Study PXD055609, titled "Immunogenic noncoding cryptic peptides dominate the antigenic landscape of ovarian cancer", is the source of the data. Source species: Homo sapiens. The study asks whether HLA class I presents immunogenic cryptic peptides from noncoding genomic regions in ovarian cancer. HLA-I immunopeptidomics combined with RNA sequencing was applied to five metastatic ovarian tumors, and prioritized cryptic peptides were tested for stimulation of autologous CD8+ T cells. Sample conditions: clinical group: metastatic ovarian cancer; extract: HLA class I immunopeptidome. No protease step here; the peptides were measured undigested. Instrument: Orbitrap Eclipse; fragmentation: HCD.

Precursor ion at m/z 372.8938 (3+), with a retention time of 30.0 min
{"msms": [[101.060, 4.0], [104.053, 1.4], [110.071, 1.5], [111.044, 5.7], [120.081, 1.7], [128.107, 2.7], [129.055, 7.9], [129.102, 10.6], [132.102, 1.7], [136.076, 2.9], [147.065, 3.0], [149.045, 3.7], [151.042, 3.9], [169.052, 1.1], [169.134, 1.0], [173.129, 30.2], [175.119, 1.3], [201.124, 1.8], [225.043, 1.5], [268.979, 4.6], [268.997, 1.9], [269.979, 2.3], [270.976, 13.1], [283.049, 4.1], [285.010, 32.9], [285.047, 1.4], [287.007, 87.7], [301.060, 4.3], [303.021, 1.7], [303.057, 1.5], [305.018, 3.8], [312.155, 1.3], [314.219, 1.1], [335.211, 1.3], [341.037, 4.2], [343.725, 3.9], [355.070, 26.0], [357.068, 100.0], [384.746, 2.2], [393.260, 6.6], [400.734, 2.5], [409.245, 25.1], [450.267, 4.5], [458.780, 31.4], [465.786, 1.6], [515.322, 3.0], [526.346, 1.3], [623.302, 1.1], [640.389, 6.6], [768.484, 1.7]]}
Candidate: SIMKNLRRV
Estimated probability: 0.90
Mods: none
Monoisotopic mass: 1115.6597 Da
Explained intensity: 19%
Order not shown by the fragments: K4-V9
Peak annotations:
m/z 458.780: y7²⁺
m/z 173.129: a2
m/z 640.389: y5-NH3
m/z 393.260: y6²⁺
m/z 450.267: y7-NH3²⁺
m/z 515.322: y8²⁺
m/z 384.746: y6-NH3²⁺
m/z 201.124: b2
m/z 768.484: y6-NH3
m/z 104.053: M immonium
m/z 526.346: y4-NH3